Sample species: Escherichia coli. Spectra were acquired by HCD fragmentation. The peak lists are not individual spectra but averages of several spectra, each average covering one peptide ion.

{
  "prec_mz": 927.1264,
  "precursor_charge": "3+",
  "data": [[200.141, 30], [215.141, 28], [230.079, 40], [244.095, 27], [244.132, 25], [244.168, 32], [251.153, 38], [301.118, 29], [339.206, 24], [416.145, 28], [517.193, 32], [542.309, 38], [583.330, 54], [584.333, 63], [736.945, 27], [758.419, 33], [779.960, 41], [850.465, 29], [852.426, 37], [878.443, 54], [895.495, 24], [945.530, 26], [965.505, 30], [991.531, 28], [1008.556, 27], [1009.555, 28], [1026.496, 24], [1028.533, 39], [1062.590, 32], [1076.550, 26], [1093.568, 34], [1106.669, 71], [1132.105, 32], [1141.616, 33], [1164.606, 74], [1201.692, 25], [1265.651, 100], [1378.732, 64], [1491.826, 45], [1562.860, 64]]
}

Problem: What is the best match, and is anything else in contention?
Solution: DANDTGSTEVQVALLTAQINHLQGHF [0.98]

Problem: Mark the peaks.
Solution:
y11	1265.651
y10	1164.606
y14	1562.860
y12	1378.732
y13	1491.826
internal ND	230.079
internal HL	251.153
y7	852.426
y9	1093.568
y21²⁺	1132.105
b5	517.193
y8	965.505
b3	301.118
y18²⁺	1009.555
internal LT	215.141
b4	416.145
y16²⁺	895.495